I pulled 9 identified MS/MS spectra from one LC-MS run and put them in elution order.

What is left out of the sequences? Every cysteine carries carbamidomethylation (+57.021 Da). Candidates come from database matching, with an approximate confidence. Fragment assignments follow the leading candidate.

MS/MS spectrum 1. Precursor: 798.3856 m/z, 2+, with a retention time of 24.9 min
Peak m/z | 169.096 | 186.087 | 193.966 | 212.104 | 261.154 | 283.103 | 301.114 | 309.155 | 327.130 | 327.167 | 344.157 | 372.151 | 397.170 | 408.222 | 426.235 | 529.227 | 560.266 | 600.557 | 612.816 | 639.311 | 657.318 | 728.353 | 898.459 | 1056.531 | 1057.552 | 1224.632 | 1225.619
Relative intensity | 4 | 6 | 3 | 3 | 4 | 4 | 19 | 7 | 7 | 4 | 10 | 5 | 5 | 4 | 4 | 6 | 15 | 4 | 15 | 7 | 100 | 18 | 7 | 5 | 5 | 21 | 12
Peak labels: 261.15 y3, 560.27 y6, 657.32 y7, 728.35 y8, 898.46 y10, 1056.53 y12, 1224.63 y14, 612.82 y14²⁺, 186.09 b3, 301.11 b4, 372.15 b5, 639.31 y7-H2O, 283.10 b4-H2O, 344.16 a5, 169.10 int(AP), 327.17 int(PAGT), 397.17 int(PPSD), 426.24 int(PAGTV)
Best candidate: GGADAPAGTVAAPPSDGGK
Reliability: 0.99
Protein match: Myosin motor domain-containing protein (PANT1444_LOCUS8416, A0A7S0HLT6)
Precursor neutral mass: 1594.757 Da
Order not fixed by the main ion series: G1-A3, P6-A7, G8-T9, V10-A11, P14-D16, G17-K19

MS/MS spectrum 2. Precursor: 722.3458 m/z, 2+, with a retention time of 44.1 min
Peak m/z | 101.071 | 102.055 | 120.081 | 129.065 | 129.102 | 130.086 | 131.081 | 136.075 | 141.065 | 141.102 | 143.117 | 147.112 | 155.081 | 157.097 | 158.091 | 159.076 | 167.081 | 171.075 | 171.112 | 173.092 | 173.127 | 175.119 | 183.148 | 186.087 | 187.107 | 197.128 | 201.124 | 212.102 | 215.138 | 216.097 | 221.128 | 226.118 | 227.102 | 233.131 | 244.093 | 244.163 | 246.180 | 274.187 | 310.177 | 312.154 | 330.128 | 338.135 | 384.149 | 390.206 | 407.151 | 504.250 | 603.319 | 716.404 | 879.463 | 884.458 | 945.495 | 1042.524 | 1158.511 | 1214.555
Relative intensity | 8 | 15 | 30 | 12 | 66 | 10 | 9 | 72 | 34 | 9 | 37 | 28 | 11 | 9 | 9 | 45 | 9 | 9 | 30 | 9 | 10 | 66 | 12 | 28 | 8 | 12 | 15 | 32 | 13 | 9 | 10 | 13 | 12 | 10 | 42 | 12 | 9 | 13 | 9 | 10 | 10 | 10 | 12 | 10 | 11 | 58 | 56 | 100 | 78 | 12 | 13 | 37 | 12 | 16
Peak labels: 175.12 y1, 390.21 y3, 504.25 y4, 603.32 y5, 716.40 y6, 879.46 y7, 1042.52 y8, 159.08 b2, 158.09 y1-NH3, 141.07 b2-H2O, 212.10 b3-H2O, 384.15 b5-H2O, 131.08 a2, 101.07 int(AG-CO), 129.07 int(AG), 216.10 int(NT), 244.09 int(AGD), 407.15 int(AGDY), 136.08 Y immonium
Best candidate: ASAGDYYLVNTNR
Reliability: 0.99
Protein match: Uncharacterized protein (PANT1444_LOCUS7920, A0A7S0HF62)
Precursor neutral mass: 1442.677 Da
Order not fixed by the main ion series: A1-S2, A3-D5, T11-N12

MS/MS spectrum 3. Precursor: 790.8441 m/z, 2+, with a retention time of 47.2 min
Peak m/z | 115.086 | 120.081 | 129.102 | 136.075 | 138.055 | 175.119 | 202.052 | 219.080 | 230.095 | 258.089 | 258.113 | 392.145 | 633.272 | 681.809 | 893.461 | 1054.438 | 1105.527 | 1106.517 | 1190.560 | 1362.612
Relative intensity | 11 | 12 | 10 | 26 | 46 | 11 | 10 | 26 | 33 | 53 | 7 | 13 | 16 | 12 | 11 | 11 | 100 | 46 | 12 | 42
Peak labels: 175.12 y1, 1105.53 y10, 1362.61 y12, 681.81 y12²⁺, 219.08 b2, 230.10 int(PC-CO), 258.09 int(PC), 120.08 F immonium
Best candidate: AM(+15.99)PCPDELQGFGSR
Reliability: 0.90
Protein match: Uncharacterized protein (PANT1444_LOCUS2100, A0A7S0E2K0)
Precursor neutral mass: 1579.674 Da
Order not fixed by the main ion series: A1-M2, P3-C4, P5-S13

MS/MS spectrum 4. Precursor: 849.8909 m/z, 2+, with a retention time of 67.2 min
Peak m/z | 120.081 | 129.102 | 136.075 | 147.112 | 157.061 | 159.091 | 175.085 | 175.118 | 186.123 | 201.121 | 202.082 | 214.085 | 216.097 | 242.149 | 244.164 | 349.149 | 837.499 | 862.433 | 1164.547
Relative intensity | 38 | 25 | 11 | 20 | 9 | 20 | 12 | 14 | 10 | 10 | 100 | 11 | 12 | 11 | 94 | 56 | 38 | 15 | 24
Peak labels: 147.11 y1, 244.16 y2, 862.43 y8, 1164.55 y11, 202.08 b2, 349.15 b3, 129.10 y1-H2O, 216.10 int(SQ), 120.08 F immonium, 159.09 W immonium
Best candidate: SNFWSSQGIM(+15.99)DSVPK
Reliability: 0.90
Protein match: Uncharacterized protein (PANT1444_LOCUS20550, A0A7S0NFT8)
Precursor neutral mass: 1697.767 Da
Order not fixed by the main ion series: S1-N2, S5-Q7, G8-V13

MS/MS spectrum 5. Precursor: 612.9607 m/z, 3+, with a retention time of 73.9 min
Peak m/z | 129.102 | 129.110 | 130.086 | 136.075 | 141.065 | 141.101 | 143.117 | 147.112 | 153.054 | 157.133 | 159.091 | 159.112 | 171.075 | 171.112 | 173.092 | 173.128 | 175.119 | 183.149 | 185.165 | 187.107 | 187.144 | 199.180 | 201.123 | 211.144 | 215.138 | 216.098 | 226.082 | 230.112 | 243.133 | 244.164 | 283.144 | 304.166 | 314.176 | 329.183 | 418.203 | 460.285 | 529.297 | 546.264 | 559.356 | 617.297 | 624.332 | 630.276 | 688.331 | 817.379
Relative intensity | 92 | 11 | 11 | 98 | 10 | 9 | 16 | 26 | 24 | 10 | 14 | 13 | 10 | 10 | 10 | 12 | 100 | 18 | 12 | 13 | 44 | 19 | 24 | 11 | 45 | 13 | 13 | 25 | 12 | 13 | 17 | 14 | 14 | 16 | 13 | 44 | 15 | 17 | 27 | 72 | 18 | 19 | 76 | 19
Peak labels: 175.12 y1, 304.17 y2, 418.20 y3, 546.26 y4, 617.30 y5, 688.33 y6, 817.38 y7, 216.10 b2, 329.18 b3, 624.33 b6-H2O
Best candidate: QSLLEAFSGSEAAQNER
Reliability: 0.99
Protein match: Uncharacterized protein (PANT1444_LOCUS19509, A0A7S0I1X1)
Precursor neutral mass: 1835.860 Da
Order not fixed by the main ion series: Q1-S2, L4-S10

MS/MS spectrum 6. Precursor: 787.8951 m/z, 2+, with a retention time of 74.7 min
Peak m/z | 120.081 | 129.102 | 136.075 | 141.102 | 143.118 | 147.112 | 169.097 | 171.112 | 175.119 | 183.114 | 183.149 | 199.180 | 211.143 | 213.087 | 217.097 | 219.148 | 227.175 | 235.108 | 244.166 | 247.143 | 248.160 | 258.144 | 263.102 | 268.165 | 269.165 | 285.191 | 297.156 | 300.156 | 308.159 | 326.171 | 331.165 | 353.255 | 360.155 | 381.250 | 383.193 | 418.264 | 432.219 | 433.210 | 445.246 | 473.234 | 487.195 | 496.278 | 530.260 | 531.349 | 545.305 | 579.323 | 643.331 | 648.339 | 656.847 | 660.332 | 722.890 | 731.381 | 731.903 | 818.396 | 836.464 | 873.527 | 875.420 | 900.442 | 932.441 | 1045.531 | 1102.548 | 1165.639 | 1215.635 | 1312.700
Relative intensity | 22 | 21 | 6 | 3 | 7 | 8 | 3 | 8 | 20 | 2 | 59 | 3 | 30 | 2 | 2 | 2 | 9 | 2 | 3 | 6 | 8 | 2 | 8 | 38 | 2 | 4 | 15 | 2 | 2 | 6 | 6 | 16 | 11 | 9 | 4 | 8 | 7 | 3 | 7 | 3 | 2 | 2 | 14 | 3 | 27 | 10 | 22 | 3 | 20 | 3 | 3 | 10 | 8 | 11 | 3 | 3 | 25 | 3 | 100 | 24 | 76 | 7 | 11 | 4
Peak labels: 175.12 y1, 432.22 y3, 545.31 y4, 660.33 y5, 818.40 y7, 875.42 y8, 932.44 y9, 1045.53 y10, 1102.55 y11, 1215.64 y12, 656.85 y13²⁺, 263.10 b2, 360.16 b3, 473.23 b4, 530.26 b5, 648.34 y13-NH3²⁺, 235.11 a2, 445.25 a4, 143.12 int(LG-CO), 171.11 int(LG), 183.15 int(PL-CO), 211.14 int(PL), 213.09 int(DP), 268.17 int(PLG), 300.16 int(ADL), 326.17 int(DPL), 381.25 int(PLGL), 383.19 int(DPLG), 120.08 F immonium
Best candidate: FDPLGLGGSADLQER
Reliability: 0.99
Protein match: Uncharacterized protein (PANT1444_LOCUS13076, A0A7S0EXK0)
Precursor neutral mass: 1573.776 Da
Order not fixed by the main ion series: F1-D2, S9-A10, Q13-E14

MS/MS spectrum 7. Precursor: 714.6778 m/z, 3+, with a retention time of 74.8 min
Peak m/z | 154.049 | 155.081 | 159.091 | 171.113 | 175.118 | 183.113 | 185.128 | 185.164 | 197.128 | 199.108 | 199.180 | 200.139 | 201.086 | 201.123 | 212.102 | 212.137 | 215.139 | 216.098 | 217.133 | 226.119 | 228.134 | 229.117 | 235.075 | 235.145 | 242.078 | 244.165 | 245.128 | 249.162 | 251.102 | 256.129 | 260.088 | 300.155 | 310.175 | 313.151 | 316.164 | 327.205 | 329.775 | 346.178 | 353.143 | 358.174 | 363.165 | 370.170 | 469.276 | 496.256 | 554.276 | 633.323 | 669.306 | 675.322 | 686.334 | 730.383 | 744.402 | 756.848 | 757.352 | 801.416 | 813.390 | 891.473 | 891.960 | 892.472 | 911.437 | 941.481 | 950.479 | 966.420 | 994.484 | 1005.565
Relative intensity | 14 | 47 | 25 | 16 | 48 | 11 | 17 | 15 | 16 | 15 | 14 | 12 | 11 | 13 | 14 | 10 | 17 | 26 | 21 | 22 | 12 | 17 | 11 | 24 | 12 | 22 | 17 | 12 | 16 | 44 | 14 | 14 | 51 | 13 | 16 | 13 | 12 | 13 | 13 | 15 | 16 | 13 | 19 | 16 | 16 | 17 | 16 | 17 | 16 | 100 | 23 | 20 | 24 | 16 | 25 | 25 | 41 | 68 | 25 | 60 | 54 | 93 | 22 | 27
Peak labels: 310.18 y2, 496.26 y3, 313.15 y4²⁺, 966.42 y7, 675.32 y11²⁺, 756.85 y12²⁺, 813.39 y13²⁺, 994.48 y16²⁺, 155.08 b2, 256.13 b3, 370.17 b4, 353.14 b4-NH3, 686.33 b13-NH3²⁺, 228.13 a3, 327.21 int(PTK), 363.17 int(TNF), 159.09 W immonium, 757.35 y12²⁺ isotope
Best candidate: GPTNFLYGPTKPDEEWYK
Reliability: 0.99
Protein match: PDZ domain-containing protein (PANT1444_LOCUS17601, A0A7S0NC09)
Precursor neutral mass: 2141.012 Da
Order not fixed by the main ion series: G1-P2, G8-K11, P12-E14, Y17-K18

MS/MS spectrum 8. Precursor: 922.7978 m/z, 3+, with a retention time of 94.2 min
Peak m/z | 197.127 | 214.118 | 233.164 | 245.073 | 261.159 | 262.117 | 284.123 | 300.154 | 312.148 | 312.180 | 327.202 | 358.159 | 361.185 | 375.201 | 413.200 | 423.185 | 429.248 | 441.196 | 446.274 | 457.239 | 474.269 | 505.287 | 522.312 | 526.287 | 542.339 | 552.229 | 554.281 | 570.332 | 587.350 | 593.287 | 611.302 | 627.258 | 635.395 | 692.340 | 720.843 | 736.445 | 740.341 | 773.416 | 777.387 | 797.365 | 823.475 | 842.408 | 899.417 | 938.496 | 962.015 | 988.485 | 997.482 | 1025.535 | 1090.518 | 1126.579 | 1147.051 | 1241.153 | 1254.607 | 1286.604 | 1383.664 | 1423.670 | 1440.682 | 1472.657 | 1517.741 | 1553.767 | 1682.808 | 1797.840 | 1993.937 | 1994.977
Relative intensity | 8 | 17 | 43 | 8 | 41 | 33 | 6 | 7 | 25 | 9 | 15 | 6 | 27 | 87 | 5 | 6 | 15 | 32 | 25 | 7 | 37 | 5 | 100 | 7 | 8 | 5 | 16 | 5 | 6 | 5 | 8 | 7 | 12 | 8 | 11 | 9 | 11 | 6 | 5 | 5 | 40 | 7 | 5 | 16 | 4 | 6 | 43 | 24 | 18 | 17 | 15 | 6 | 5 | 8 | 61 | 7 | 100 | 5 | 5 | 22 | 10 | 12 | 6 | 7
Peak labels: 312.18 y2, 522.31 y4, 635.40 y5, 736.45 y6, 823.48 y7, 938.50 y8, 1025.54 y9, 1126.58 y10, 1286.60 y11, 1383.66 y12, 692.34 y12²⁺, 1440.68 y13, 720.84 y13²⁺, 1553.77 y14, 777.39 y14²⁺, 1682.81 y15, 1797.84 y16, 899.42 y16²⁺, 1993.94 y18, 997.48 y18²⁺, 1090.52 y20²⁺, 1147.05 y21²⁺, 261.16 b2, 375.20 b3, 474.27 b4, 587.35 b5, 773.42 b7, 505.29 y4-NH3, 1423.67 y13-NH3, 988.49 y18-H2O²⁺, 457.24 b4-NH3, 570.33 b5-NH3, 233.16 a2, 446.27 a4, 197.13 int(PV), 214.12 int(NV), 262.12 int(FN), 284.12 int(GEP), 300.15 int(LGE), 327.20 int(NVL), 358.16 int(DEL), 361.19 int(FNV), 441.20 int(EPVD), 554.28 int(PVDEL), 611.30 int(PVDELG)
Best candidate: IFNVLGEPVDELGPCTSDSTLPIHR
Reliability: 0.99
Protein match: ATP synthase subunit beta (atpB, G9FI98)
Precursor neutral mass: 2765.372 Da
Order not fixed by the main ion series: I1-F2, G6-E7, P8-V9, P22-I23, H24-R25

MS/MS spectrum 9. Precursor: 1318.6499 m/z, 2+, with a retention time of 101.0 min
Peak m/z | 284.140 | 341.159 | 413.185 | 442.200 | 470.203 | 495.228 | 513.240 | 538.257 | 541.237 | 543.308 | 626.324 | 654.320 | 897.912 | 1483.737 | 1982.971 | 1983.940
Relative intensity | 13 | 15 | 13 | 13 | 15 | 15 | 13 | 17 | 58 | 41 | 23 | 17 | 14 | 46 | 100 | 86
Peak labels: 543.31 y5, 1483.74 y13, 1982.97 y18, 341.16 b3, 470.20 b4, 541.24 b5, 654.32 b6, 513.24 a5, 626.32 a6, 284.14 int(PW)
Best candidate: GPWEAIPTDVSPQEAWDLTPEVAK
Reliability: 0.90
Precursor neutral mass: 2635.285 Da
Order not fixed by the main ion series: G1-W3, P7-S11, P12-T19, P20-K24

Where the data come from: Sample organism: Phaeocystis antarctica. The study examines how the Antarctic haptophyte Phaeocystis antarctica responds to a matrix of iron and vitamin B12 conditions, testing whether it requires B12. Cultures were analysed by label-free shotgun proteomics with proteogenomics, which detected a B12-independent methionine synthase fusion protein (MetE-fusion). The digestion used trypsin. The measurements were made on Q Exactive.